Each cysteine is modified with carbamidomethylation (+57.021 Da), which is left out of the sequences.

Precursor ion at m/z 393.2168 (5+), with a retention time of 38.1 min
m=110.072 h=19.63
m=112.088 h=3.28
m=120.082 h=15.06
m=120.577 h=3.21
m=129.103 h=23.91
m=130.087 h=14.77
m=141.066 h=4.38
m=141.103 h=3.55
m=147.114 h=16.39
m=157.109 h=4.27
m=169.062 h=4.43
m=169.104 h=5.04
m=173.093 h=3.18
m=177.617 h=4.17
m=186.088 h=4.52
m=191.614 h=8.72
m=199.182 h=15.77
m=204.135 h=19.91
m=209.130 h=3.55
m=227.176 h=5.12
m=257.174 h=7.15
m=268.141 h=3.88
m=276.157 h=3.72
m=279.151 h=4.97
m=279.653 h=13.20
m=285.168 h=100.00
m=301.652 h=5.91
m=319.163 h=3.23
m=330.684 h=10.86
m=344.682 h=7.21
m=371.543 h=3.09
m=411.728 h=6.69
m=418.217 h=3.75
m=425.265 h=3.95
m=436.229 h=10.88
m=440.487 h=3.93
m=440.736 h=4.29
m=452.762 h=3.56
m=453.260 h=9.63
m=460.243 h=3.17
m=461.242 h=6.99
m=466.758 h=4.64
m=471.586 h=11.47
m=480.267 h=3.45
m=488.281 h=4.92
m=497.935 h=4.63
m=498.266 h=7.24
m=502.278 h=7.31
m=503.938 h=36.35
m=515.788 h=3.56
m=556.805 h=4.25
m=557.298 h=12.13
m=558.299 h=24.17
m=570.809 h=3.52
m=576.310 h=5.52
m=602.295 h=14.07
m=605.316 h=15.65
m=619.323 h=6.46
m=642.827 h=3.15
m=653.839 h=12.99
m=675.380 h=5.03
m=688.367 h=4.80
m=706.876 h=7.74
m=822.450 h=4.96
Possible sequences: {"RQPAPPREAHFVRTN[+0.9840]GK": "99%"}
Elemental formula: C85H136N30O24
Error: +6.7 ppm
Cleavages seen: 12 of 16
Source protein: Large ribosomal subunit protein eL21 (RPL21, P46778)
Organism: Homo sapiens
Observed mass: 1961.048 Da
Matched peaks: 110.072 (imm. H), 112.088 (imm. R-NH3), 120.082 (imm. F), 129.103 (y1-H2O), 130.087 (y1-NH3), 147.114 (y1), 191.614 (b3^2), 204.135 (y2), 257.174 (a2), 268.141 (b2-NH3), 279.653 (y5-H2O^2), 285.168 (b2), 319.163 (y3), 411.728 (y7^2), 425.265 (a4), 436.229 (b4-NH3), 453.260 (b4), 466.758 (b8^2), 471.586 (y12^3), 502.278 (b9^2), 503.938 (y13^3), 558.299 (y5-H2O), 570.809 (b10^2), 576.310 (y5), 675.380 (y6), 706.876 (y12^2), 822.450 (y7)

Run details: The sample was prepared from Homo sapiens. Proteolysis: trypsin. Peptide fragmentation: HCD.